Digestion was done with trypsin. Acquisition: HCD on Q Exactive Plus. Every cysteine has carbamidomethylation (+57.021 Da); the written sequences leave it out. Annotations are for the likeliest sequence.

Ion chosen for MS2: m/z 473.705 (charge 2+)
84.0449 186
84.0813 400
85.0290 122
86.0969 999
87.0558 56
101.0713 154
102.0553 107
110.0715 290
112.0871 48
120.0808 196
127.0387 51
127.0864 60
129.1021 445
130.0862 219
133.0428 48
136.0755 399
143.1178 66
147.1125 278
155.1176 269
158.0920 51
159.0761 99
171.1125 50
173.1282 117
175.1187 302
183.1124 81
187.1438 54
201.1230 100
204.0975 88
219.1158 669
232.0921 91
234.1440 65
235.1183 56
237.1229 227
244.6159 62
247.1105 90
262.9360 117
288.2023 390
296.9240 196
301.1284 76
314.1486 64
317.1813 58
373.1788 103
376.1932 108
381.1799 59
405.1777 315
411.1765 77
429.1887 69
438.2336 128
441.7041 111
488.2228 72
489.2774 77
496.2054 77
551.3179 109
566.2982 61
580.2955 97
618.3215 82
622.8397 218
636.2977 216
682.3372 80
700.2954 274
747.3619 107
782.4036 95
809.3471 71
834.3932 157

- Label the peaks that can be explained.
  - 147.1125: y1
- 234.1440: y2
- 381.1799: y3
- 496.2054: y4
- 700.2954: y6
- 247.1105: b2
- 129.1021: y1-18
- 130.0862: y1-17
- 317.1813: y3-64
- 636.2977: y6-64
- 183.1124: b2-64
- 219.1158: a2
- 441.7041: precursor-64^2+
- 84.0813: imm K-17
- 120.0808: imm F

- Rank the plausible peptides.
  M(+15.99)VGFDM(+15.99)SK [0.99]
Likely co-fragmented peptide: LSEELSGGR (2+), giving y1 175.1187, b2 201.1230, y4 376.1932, y5 489.2774, y6 618.3215, y7 747.3619, y8 834.3932